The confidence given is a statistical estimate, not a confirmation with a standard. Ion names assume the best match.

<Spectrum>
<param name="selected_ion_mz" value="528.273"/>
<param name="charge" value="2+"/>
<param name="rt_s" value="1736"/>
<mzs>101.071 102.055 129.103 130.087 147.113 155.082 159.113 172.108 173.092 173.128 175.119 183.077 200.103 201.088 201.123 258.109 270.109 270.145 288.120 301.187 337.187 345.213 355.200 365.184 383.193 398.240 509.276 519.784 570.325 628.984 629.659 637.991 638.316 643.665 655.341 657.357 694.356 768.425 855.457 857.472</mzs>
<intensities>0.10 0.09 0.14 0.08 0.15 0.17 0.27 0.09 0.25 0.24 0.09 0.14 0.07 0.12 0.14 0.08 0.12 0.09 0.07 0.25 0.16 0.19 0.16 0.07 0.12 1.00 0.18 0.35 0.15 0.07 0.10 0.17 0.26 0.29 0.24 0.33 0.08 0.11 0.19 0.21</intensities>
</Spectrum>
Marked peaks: immonium Q at 101.071, a1 at 102.055, y1-H2O at 129.103, y1-NH3 at 130.087, y1 at 147.113, int. PG at 155.082, a2 at 173.092, int. SL-CO at 173.128, b2-H2O at 183.077, b2 at 201.088, int. SL at 201.123, int. QE at 258.109, b3-H2O at 270.109, b3 at 288.120, y3 at 301.187, b4-H2O at 383.193, y4 at 398.240, y5-H2O at 509.276, y6-NH3 at 638.316, y6 at 655.341, y7 at 768.425, y8 at 855.457
Plausible peptides:
1) EASLQEPPGK (confidence 99%)
Mods: none; Formula: C45H74N12O17; Protein match: Microtubule-associated protein tau (Mapt, P10637); Protein's organism: Mus musculus; Order not fixed by the main ion series: E1-A2, Q5-E6, P8-G9

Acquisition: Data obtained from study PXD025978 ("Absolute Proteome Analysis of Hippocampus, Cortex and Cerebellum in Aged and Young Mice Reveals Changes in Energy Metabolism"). The sample is from Mus musculus. Sample conditions: strain: C57BL/10J; extract: SDS lysate, MED FASP LysC and trypsin digest. The proteins were cleaved with trypsin. MS instrument: Q Exactive HF | fragmentation: HCD.